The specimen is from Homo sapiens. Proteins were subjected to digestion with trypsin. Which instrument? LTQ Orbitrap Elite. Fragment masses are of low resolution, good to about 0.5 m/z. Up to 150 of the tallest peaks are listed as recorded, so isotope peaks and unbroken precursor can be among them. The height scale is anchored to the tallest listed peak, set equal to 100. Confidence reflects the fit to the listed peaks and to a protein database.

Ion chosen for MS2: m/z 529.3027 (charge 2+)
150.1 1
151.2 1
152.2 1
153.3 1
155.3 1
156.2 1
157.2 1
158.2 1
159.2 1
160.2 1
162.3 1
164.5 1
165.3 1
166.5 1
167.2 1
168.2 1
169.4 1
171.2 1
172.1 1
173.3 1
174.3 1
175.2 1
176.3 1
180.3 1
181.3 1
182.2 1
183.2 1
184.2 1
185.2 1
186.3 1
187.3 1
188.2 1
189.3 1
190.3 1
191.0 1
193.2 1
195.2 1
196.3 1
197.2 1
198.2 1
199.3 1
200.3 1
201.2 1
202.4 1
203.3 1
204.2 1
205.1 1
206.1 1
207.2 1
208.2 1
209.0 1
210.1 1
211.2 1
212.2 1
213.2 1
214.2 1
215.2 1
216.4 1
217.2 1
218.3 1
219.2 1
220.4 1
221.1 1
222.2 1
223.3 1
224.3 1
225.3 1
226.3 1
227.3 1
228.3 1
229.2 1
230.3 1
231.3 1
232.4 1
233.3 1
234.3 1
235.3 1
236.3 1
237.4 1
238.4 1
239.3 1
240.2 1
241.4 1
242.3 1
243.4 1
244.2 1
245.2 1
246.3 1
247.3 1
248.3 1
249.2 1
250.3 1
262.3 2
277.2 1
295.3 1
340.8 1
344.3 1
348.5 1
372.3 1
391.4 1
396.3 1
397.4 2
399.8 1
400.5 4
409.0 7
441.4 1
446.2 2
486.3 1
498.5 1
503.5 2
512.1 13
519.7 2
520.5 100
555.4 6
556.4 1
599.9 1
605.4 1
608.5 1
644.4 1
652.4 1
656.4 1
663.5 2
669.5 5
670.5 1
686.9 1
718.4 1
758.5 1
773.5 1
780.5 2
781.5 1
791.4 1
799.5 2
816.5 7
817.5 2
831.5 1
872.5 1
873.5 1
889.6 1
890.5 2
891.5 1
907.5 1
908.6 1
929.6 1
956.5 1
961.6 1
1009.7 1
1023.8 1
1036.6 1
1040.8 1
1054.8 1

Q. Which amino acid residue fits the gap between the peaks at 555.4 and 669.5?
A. The two peaks differ by 114.1; this matches asparagine (N), residue mass 114.0.

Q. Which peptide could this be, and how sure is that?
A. QIFNGTFVK(+4), 0.99

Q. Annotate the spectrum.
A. y3 = 397.4, y5 = 555.4, y6 = 669.5, y7 = 816.5, y7 2+ = 409.0, b8-NH3 = 890.5, a7 = 780.5, prec-H2O 2+ = 520.5, y5 iso1 = 556.4, y6 iso1 = 670.5, y7 iso1 = 817.5, b8-NH3 iso1 = 891.5

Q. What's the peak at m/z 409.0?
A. Ion y7 2+ is the peak at m/z 409.0: the last 7 residues (FNGTFVK), charge 2+.

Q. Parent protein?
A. Large ribosomal subunit protein uL30 (RPL7, P18124), residues 116 to 124.

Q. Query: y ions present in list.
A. y3, y5, y6 and y7.